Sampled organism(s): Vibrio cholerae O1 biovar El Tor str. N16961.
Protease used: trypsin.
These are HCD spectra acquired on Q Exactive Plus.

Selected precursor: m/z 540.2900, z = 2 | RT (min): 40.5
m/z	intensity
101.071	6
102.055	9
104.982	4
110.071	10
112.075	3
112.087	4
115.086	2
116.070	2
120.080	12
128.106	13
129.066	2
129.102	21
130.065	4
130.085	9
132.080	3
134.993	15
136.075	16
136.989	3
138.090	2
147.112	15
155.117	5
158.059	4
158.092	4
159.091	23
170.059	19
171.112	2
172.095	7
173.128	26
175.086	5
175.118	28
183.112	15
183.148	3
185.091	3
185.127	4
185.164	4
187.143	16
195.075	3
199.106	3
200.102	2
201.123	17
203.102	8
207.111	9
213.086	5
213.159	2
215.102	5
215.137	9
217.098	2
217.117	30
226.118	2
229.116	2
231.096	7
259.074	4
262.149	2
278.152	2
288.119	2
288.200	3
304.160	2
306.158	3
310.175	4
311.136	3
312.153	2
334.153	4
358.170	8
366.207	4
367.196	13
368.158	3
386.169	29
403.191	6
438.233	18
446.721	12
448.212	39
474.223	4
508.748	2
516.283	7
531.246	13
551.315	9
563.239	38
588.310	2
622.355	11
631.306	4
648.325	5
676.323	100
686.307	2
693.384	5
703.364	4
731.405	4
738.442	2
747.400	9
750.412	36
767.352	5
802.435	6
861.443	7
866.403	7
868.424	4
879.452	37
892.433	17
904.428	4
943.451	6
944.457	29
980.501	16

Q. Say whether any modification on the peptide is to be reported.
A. No, none.

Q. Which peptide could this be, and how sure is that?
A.
1. VTEGAALAGYK, 0.99

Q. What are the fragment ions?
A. y1 at 147.112, y2 at 310.175, y3 at 367.196, y4 at 438.233, y5 at 551.315, y6 at 622.355, y7 at 693.384, y8 at 750.412, y9 at 879.452, y10 at 980.501, b2 at 201.123, y1-H2O at 129.102, y1-NH3 at 130.085, y9-H2O at 861.443, b2-H2O at 183.112, b3-H2O at 312.153, a2 at 173.128, internal-GAA at 200.102, internal-TEG at 288.119, immonium E at 102.055, immonium Y at 136.075

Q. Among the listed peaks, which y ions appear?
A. y1, y2, y3, y4, y5, y6, y7, y8, y9 and y10.

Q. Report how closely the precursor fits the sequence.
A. From the calculated m/z, 540.2902, an error of -0.4 ppm follows.

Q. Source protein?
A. Fructose-1,6-bisphosphatase (VC_2688, Q9KNP3), residues 12 to 22.